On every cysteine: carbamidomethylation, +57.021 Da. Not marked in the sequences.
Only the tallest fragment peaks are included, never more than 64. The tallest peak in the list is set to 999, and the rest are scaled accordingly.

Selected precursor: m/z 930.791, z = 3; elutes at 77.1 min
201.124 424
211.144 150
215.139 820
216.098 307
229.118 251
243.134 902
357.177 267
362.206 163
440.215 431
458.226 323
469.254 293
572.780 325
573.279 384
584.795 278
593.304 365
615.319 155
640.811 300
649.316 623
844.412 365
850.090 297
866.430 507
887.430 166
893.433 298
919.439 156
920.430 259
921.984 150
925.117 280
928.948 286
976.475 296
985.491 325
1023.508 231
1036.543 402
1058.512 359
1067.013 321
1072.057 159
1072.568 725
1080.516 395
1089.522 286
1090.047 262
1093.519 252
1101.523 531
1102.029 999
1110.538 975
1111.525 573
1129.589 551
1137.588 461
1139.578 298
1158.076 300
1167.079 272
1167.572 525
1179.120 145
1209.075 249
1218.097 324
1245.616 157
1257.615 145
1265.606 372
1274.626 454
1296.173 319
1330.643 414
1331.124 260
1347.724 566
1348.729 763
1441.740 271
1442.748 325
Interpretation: IENTLSYITTELDEREREEFFR [firm, 99%]
PTMs: none; Chemical formula: C122H188N32O43; Monoisotopic mass: 2789.3508 Da; Intensity explained: 55%; Bonds covered: 11 of 21; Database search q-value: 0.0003; Taxon: Dreissena polymorpha; Stretches of unproven order: I1-E2, T9-E11, L12-D13, R15-E19, F20-R22
What each peak is: 469.25 = y3, 584.80 = y8^2+, 649.32 = y9^2+, 928.95 = y14^2+, 985.49 = y15^2+, 1067.01 = y16^2+, 1110.54 = y17^2+, 1167.08 = y18^2+, 1274.63 = y20^2+, 243.13 = b2, 357.18 = b3, 458.23 = b4, 1265.61 = b11, 866.43 = y6-NH3, 640.81 = y9-NH3^2+, 920.43 = y14-NH3^2+, 976.48 = y15-H2O^2+, 1058.51 = y16-NH3^2+, 1101.52 = y17-H2O^2+, 1102.03 = y17-NH3^2+, 1158.08 = y18-H2O^2+, 1209.08 = y19-NH3^2+, 1330.64 = y21-NH3^2+, 440.22 = b4-H2O, 1023.51 = b17-H2O^2+, 215.14 = a2, 925.12 = precursor-NH3^3+, 201.12 = LS internal, 216.10 = NT internal, 229.12 = LD internal, 1167.57 = y18^2+ iso1

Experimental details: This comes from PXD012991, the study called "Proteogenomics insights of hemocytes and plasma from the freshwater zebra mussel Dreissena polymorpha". The sample is from Dreissena polymorpha. Proteins run briefly into SDS-PAGE, excised as a single band, trypsin digested; peptides analysed by LC-MS/MS on a Q Exactive HF. Digest: trypsin.